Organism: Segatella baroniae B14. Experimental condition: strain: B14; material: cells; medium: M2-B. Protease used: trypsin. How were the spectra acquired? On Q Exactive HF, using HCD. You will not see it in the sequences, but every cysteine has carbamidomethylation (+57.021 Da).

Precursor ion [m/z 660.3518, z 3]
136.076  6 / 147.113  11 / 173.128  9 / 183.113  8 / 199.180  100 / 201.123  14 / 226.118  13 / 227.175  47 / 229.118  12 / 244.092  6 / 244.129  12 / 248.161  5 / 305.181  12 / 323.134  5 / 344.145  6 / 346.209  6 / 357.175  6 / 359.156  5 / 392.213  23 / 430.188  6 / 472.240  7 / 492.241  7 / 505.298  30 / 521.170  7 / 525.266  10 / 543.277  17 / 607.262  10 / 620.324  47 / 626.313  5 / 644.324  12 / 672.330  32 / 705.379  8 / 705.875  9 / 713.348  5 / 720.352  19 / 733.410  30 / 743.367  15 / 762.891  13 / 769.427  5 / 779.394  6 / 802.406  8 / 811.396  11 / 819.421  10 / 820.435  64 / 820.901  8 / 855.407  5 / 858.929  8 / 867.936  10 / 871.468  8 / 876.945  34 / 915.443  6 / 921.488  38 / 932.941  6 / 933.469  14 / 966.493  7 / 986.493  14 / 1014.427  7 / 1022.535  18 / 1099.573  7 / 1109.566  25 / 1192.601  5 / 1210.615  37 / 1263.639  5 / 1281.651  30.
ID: LLLDDKATSTTSLDLSGTK (probable, 90%)
Mods: none | Chemical formula: C84H147N21O33 | Mass error: -6.8 ppm | Bond coverage: 16 of 18 | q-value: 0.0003 | Taxon: Segatella baroniae | Neutral mass: 1978.034 Da | Order not shown by the fragments: L3-D4
Fragment matches:
136.076  6 (?) / 147.113  11 (y1) / 173.128  9 (SL-CO internal) / 183.113  8 (SL-H2O internal) / 199.180  100 (a2) / 201.123  14 (SL internal) / 226.118  13 (?) / 227.175  47 (b2) / 229.118  12 (?) / 244.092  6 (?) / 244.129  12 (DK internal) / 248.161  5 (y2) / 305.181  12 (y3) / 323.134  5 (?) / 344.145  6 (LDD internal) / 346.209  6 (?) / 357.175  6 (?) / 359.156  5 (DDK internal) / 392.213  23 (y4) / 430.188  6 (?) / 472.240  7 (LDDK internal) / 492.241  7 (?) / 505.298  30 (y5) / 521.170  7 (?) / 525.266  10 (?) / 543.277  17 (?) / 607.262  10 (?) / 620.324  47 (y6) / 626.313  5 (?) / 644.324  12 (?) / 672.330  32 (?) / 705.379  8 (y14 2+) / 705.875  9 (y14 2+ iso1) / 713.348  5 (?) / 720.352  19 (?) / 733.410  30 (y7) / 743.367  15 (?) / 762.891  13 (y15 2+) / 769.427  5 (?) / 779.394  6 (?) / 802.406  8 (?) / 811.396  11 (y16-H2O 2+) / 819.421  10 (?) / 820.435  64 (y8) / 820.901  8 (?) / 855.407  5 (?) / 858.929  8 (?) / 867.936  10 (y17-H2O 2+) / 871.468  8 (?) / 876.945  34 (y17 2+) / 915.443  6 (?) / 921.488  38 (y9) / 932.941  6 (?) / 933.469  14 (?) / 966.493  7 (?) / 986.493  14 (?) / 1014.427  7 (?) / 1022.535  18 (y10) / 1099.573  7 (?) / 1109.566  25 (y11) / 1192.601  5 (y12-H2O) / 1210.615  37 (y12) / 1263.639  5 (y13-H2O) / 1281.651  30 (y13).
Probable second peptide in the scan: LDQFM[+15.9949]DLIDKAPNDAQK/3 at m/z 659.99, with b2 229.118, y3 346.209, b3 357.175, y6 672.330, y7 743.367, y8 871.468, y9 986.493, y10 1099.573